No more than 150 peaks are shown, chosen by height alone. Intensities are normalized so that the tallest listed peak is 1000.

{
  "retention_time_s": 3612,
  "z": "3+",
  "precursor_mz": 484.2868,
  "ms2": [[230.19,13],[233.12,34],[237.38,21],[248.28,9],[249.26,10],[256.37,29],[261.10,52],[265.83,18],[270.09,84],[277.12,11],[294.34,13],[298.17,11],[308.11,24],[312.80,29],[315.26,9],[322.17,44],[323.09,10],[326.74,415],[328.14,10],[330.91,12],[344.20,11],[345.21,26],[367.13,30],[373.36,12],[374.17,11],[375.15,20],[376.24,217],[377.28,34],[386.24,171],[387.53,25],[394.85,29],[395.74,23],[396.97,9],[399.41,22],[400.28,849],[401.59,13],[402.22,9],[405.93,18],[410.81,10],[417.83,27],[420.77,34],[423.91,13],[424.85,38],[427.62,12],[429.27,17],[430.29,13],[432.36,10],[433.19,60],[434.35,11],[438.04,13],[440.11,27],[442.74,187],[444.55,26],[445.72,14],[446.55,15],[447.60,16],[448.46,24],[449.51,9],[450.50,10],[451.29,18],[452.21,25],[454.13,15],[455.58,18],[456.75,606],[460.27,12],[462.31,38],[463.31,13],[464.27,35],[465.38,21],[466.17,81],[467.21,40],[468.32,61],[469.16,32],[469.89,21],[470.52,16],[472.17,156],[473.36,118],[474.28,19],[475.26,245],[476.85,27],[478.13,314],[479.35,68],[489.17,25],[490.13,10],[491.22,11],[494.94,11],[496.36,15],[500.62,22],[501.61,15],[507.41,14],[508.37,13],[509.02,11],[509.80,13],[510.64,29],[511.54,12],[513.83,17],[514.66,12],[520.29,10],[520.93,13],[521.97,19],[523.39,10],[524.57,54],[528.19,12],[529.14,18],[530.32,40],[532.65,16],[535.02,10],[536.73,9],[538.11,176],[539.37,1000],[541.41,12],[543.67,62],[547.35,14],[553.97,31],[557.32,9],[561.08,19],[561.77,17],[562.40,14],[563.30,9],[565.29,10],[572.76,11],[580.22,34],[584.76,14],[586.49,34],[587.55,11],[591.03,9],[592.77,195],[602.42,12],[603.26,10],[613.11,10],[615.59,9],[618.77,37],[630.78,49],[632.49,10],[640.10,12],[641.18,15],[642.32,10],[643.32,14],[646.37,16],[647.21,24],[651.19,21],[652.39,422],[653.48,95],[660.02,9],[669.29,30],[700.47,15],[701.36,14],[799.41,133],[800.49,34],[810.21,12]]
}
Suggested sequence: (+229.16)-DGHLFIYK(+229.16)
Conf.: probable, 85%
Modified residues: a TMT 6/10/11-plex tag on the N-terminus and a TMT 6/10/11-plex tag on K8
Monoisotopic mass: 1449.8386 Da
Mass error: -0.0 ppm
Matched intensity: 53%
Taxon: Mus musculus
Order not fixed by the main ion series: G2-L4, F5-I6
Peaks accounted for: 270.09: b3++ or y2++; 326.74: b4++; 345.21: b1+; 376.24: y1+; 377.28: y1+ isotope; 400.28: y4++ or b5++; 456.75: y5++ or b6++; 478.13: parent-H2O+++; 538.11: b7++; 539.37: y2+; 652.39: y3+ or b4+; 799.41: b5+ or y4+

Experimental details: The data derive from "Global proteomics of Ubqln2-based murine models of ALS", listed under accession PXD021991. Organisms in this study: Homo sapiens and Mus musculus. Sample conditions: material: hippocampus; tmt channels: Ubqln2 knockout and wild type littermates mixed; method: TMT10-plex SPS-MS3, Orbitrap Fusion; fraction: 1. The protease used was trypsin. Precursors were fragmented using CID. Fragments were measured at unit resolution, so match them within 0.5 m/z.